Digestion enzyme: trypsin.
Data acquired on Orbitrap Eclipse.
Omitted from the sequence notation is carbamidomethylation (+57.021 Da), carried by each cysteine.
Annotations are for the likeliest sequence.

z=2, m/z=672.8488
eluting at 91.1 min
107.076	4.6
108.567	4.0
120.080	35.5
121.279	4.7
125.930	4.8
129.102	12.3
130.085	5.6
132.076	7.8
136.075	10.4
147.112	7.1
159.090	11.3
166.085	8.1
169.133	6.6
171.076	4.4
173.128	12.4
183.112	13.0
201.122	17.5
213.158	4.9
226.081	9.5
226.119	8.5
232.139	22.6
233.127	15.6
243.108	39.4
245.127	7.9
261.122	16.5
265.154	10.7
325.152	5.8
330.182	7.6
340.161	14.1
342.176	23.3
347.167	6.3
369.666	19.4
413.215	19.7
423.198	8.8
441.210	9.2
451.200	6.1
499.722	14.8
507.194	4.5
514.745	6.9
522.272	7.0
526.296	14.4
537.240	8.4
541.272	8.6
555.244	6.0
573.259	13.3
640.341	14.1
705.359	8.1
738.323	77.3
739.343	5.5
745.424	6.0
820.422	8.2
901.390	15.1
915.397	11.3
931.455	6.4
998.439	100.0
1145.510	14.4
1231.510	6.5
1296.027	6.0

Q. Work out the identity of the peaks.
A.
166.085 y1
265.154 y2
705.359 y6
243.108 b2
342.176 b3
413.215 b4
526.296 b5
640.341 b6
226.081 b2-NH3
325.152 b3-NH3
340.161 int. NPQ
441.210 int. PQNT
120.080 immonium F

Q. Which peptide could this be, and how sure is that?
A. NQVALNPQNTVF
Reliability: firm

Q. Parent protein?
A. Heat shock 70 kDa protein 1A (HSPA1A, P0DMV8), residues 57 to 68.

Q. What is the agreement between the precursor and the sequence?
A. Against the calculated m/z of 672.8490, the error is -0.2 ppm.